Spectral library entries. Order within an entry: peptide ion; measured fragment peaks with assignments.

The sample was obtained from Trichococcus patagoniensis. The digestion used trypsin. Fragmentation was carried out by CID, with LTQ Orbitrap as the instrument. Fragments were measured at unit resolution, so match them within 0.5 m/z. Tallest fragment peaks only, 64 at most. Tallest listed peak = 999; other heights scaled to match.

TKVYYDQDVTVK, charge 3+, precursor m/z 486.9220
223.22(118)
253.32(131)
255.47(157)
258.19(122)
263.13(138)
310.96(309)
314.35(157)
328.23(152) "b5++"
341.25(244)
347.30(240)
357.91(204)
364.21(390)
373.70(152)
385.53(576) "b6++"
394.51(158)
395.63(190)
402.67(336) "y7++"
415.24(175)
421.12(148)
433.11(110)
436.10(99)
443.33(139)
446.21(373) "y4+"
449.60(205) "b7++"
451.37(125)
454.84(125)
455.71(238)
457.70(116)
458.66(119)
467.68(283)
469.07(999)
470.02(350)
475.19(661)
476.41(194)
477.94(984)
480.20(161)
498.24(136) "b8-H2O++"
510.28(516)
533.45(220)
534.30(283)
547.89(128)
549.72(114)
555.23(112)
556.79(329) "b9++"
561.17(340) "y5+"
572.60(97)
593.16(323)
615.38(427) "y10++"
616.44(294)
632.06(151)
655.19(358) "b5+"
663.43(257)
687.33(123)
689.21(393) "y6+"
746.99(216)
768.55(136)
770.07(351)
784.33(155)
787.34(109)
804.50(143)
853.55(150)
932.56(127)
978.17(107)
996.31(139)
ID confidence: 0.99

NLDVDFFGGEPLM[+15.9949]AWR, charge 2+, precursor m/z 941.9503
343.08(72)
361.32(61)
432.32(89)
441.90(96) "b4+"
540.43(41)
556.37(40)
579.25(56) "y4+"
589.17(38)
659.14(53)
668.63(59)
691.68(44)
704.14(60) "b6+"
737.63(38)
752.36(46)
789.16(999) "y6+"
790.39(205)
800.87(59)
818.79(36)
819.75(60)
834.33(135) "b7-NH3+"
851.12(179) "b7+"
852.09(35) "b7+ isotope"
878.76(44)
884.79(36) "y15++"
890.24(64) "b8-H2O+"
891.28(144) "b8-NH3+"
908.31(35) "b8+"
909.71(56)
915.53(36)
918.18(114) "y7+"
919.42(60)
930.91(46)
932.93(61) "prec-H2O++"
933.65(61)
948.10(43) "b9-NH3+"
964.94(39)
965.63(75)
975.39(250) "y8+"
1019.62(45)
1032.34(746) "y9+"
1033.52(240) "y9+ isotope"
1060.03(45)
1076.58(144)
1077.35(116)
1094.11(747) "b10+"
1095.37(226)
1120.42(55)
1178.80(48)
1179.48(305) "y10+"
1180.22(80)
1180.84(37)
1326.62(258) "y11+"
1327.52(42) "y11+ isotope"
1441.34(229) "y12+"
1442.30(74) "y12+ isotope"
1451.16(98) "b13+"
1452.21(71) "b13+ isotope"
1453.10(53)
1505.57(64) "b14-NH3+"
1523.41(54) "y13-NH3+"
1656.51(42)
1692.14(47)
1708.29(121) "b15+"
1709.31(51) "b15+ isotope"
ID confidence: 0.99

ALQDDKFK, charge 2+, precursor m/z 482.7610
147.12(27) "y1+"
157.09(50) "a2+"
184.81(164) "b2+"
187.08(29)
214.72(39)
215.74(30)
244.19(49)
294.34(50)
312.82(31)
332.01(26)
341.11(44)
352.66(22)
359.10(52)
363.71(23)
368.51(28)
372.65(91)
373.25(29)
374.94(32)
381.67(323) "y6-H2O++"
382.29(398)
390.62(553) "y6++"
404.23(64)
410.93(48) "b4-NH3+"
421.96(110) "y3+"
422.65(47)
424.72(40)
428.24(44) "b4+"
429.32(42)
436.44(25)
438.43(27)
445.46(28)
446.61(26)
447.23(290) "y7++"
450.44(112)
461.98(36)
463.07(35)
464.34(113)
465.14(152)
473.02(83)
473.89(334) "prec-H2O++"
537.25(83) "y4+"
543.04(239) "b5+"
547.41(24)
631.77(30)
634.26(112) "y5-H2O+"
652.15(420) "y5+"
653.22(63)
670.99(33)
716.65(23)
717.52(76)
745.13(67)
748.38(58)
749.49(101)
762.26(110) "y6-H2O+"
763.25(151) "y6-NH3+"
764.15(51) "y6-NH3+ isotope"
766.25(26)
780.25(999) "y6+"
781.17(103) "y6+ isotope"
800.24(57) "b7-H2O+"
801.37(41)
817.88(101)
818.58(101)
836.10(70)
ID confidence: 0.99

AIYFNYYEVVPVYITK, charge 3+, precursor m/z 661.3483
360.74(125) "y6++"
476.70(135)
495.80(43)
511.89(165)
515.25(45)
524.08(55)
532.30(69)
546.38(67)
550.15(59)
568.24(110)
581.95(149) "b9++"
582.77(52)
586.74(54)
589.61(48)
608.04(97)
614.01(71)
623.20(105) "y5+"
624.35(44) "y5+ isotope"
625.81(46)
631.34(847) "b10++"
632.25(90)
633.15(49)
637.18(59)
640.62(52)
643.19(261)
645.37(53)
648.21(50)
649.32(76)
651.96(56)
652.87(87)
680.76(101) "b11++"
709.45(155)
712.38(56)
714.42(89)
720.26(999) "y6+"
721.42(121) "y6+ isotope"
730.60(46)
734.59(289)
763.36(66)
769.50(95)
770.12(130)
771.06(145)
772.19(55)
795.33(104)
818.00(78) "y13++"
819.33(122) "y7+"
826.98(69)
828.43(66)
834.15(129)
834.92(104)
858.23(76)
891.33(61)
899.11(196) "y14++"
918.45(138) "y8+"
941.31(53)
952.44(45)
1022.56(63)
1063.91(184)
1073.48(61)
1078.06(49)
1149.42(43)
1163.14(605)
1164.24(82)
1262.14(226)
ID confidence: 0.99

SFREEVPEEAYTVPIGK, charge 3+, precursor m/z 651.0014
356.15(24)
389.19(52)
414.27(300) "y4+"
415.62(56)
423.23(49)
427.05(27)
487.58(70) "b8++"
489.24(30) "y9++"
513.18(213) "y5+"
514.25(47) "y5+ isotope"
538.44(45)
552.21(361) "b9++"
552.99(77)
573.71(25)
578.63(31)
579.30(33)
587.65(999) "b10++"
588.40(292)
593.47(239) "y11-H2O++ or y11-NH3++"
601.90(32)
602.51(760) "y11++"
614.19(454) "y6+"
615.17(72) "y6+ isotope"
619.65(30)
620.37(39)
638.54(28)
639.25(38)
642.60(23)
655.22(21)
660.67(50)
669.41(583) "b11++"
670.41(46)
710.87(104) "b12-H2O++"
719.35(41)
719.99(464) "b12++"
746.25(26)
748.17(801) "b6+"
749.33(159) "b6+ isotope"
758.70(25)
759.44(103)
760.34(636) "b13-H2O++ or y7-NH3+"
761.52(25)
769.44(423) "b13++"
772.13(22)
777.22(506) "y7+"
778.34(128) "y7+ isotope"
817.68(25)
819.12(22)
830.15(60)
848.29(153) "y8+"
849.25(64) "y8+ isotope"
865.13(32)
866.10(50)
874.42(178) "b15++"
902.84(29) "b16++"
974.34(87) "b8+"
975.45(30) "b8+ isotope"
977.08(29)
982.35(28)
1103.39(48) "b9+"
1106.11(21)
1174.52(97) "b10+"
1175.50(27) "b10+ isotope"
1203.06(24)
ID confidence: 0.99